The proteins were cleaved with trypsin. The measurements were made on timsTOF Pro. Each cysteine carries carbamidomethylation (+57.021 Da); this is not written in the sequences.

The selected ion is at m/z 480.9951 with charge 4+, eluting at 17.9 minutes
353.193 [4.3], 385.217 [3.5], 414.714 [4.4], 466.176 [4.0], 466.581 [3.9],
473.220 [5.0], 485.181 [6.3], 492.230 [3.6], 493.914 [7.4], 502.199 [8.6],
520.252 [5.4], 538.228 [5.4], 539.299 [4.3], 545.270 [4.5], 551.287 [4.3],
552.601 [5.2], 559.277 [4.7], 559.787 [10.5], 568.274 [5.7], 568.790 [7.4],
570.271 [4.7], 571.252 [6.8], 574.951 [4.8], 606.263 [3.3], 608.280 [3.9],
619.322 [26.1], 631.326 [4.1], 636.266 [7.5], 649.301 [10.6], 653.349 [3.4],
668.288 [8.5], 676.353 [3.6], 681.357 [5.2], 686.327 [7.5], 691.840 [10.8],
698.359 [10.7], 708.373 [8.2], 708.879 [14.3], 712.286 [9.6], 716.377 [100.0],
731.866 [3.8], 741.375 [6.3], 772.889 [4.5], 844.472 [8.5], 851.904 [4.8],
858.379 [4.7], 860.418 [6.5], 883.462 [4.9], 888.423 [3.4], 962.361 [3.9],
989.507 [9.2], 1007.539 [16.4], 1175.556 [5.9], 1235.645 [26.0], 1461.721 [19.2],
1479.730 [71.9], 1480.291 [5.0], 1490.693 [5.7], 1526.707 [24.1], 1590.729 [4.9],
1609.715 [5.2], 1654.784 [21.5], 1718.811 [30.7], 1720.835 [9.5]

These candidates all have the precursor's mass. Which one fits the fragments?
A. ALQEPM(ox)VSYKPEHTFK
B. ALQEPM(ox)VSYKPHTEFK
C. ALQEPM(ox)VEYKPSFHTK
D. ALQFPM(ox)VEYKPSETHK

Choice C (ALQEPM(ox)VEYKPSFHTK). b and y ions with a match: 7 for A, 6 for B, 11 for C and 5 for D.

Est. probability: 99%
Ions assigned: 385.217 y3, 493.914 y12(3+), 502.199 int(QEPM(ox)), 559.787 y9-H2O(2+), 568.790 y9(2+), 570.271 int(PSFHT), 619.322 y5, 686.327 b6, 691.840 y11(2+), 698.359 y6-H2O, 716.377 y6, 731.866 y12-NH3(2+), 844.472 y7, 860.418 y14-NH3(2+), 989.507 y8-H2O, 1007.539 y8, 1235.645 y10, 1461.721 y12-H2O, 1479.730 y12, 1718.811 y14-H2O